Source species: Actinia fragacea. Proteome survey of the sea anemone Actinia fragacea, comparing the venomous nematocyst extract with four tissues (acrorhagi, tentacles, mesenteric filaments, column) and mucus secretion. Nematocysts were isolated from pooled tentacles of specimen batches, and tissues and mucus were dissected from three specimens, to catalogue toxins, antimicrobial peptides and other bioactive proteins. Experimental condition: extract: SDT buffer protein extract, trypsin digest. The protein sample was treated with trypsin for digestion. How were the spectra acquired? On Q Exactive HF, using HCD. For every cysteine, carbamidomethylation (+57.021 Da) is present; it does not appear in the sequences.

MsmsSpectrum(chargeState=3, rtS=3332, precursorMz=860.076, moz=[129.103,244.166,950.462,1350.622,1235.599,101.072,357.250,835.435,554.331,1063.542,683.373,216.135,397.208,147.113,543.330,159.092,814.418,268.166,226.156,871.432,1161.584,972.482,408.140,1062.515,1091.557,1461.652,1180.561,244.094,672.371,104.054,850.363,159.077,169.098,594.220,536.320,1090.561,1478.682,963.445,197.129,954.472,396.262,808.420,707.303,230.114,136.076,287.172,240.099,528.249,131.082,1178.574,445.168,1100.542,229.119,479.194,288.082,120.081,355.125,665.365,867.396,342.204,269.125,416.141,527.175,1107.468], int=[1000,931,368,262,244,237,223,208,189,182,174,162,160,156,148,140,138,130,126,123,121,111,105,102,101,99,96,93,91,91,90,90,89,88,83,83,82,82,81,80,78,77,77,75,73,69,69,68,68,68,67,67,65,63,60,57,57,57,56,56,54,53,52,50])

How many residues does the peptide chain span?
Length: 23 residues.

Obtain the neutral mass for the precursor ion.
2577.206 Da, i.e. (m/z − 1.00728) × 3.

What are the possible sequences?
ASKPAVEMGTQQDGDIDYEWLPK - secure

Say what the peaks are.
imm Q: 101.072
imm M: 104.054
y1-H2O: 129.103
a2: 131.082
imm Y: 136.076
y1: 147.113
b2: 159.077
imm W: 159.092
int. PA: 169.098
int. SK: 216.135
y2-H2O: 226.156
int. VE: 229.119
int. TQ: 230.114
int. QD: 244.094
y2: 244.166
int. PAV: 268.166
b3: 287.172
int. DGD: 288.082
y3: 357.250
int. KPAV: 396.262
int. PAVE: 397.208
int. DYE: 408.140
int. QDGD: 416.141
int. YEW: 479.194
int. PAVEM: 528.249
b6-H2O: 536.320
y4: 543.330
b6: 554.331
int. DYEW: 594.220
b7-H2O: 665.365
y5: 672.371
b7: 683.373
b8: 814.418
y6: 835.435
b9: 871.432
y7: 950.462
b10-H2O: 954.472
b10: 972.482
y8: 1063.542
b11: 1100.542
y9: 1178.574
y10: 1235.599
y11: 1350.622
y12-NH3: 1461.652
y12: 1478.682

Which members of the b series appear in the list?
b2, b3, b6, b7, b8, b9, b10 and b11.